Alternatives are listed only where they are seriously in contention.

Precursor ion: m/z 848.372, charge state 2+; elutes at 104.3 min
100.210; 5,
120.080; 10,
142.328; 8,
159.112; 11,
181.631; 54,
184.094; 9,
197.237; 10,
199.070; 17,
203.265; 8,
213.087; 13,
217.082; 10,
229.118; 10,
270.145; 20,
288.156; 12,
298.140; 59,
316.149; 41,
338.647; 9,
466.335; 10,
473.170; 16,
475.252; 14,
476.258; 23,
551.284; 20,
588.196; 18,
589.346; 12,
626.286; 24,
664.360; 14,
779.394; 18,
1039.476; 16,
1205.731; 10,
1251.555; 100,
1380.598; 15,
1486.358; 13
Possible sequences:
- (ac)-SSVEPDMEDLFQEK: confident
Theoretical neutral mass: 1694.7345 Da
Explained intensity: 66%
Peak identities: {"F immonium": 120.080, "b2-H2O": 199.070, "int(PD)": 213.087, "b2": 217.082, "int(VE)": 229.118, "a3": 288.156, "b3-H2O": 298.140, "b3": 316.149, "int(EPDM)": 473.170, "y4": 551.284, "int(PDMED)": 588.196, "y10++": 626.286, "y5": 664.360, "y6": 779.394, "y8": 1039.476, "y10": 1251.555, "y11": 1380.598}

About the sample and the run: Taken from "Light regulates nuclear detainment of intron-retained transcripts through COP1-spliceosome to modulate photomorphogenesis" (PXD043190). Taxonomy: Arabidopsis thaliana. Proteins were proteolysed with trypsin. Instrument: Orbitrap Fusion, HCD.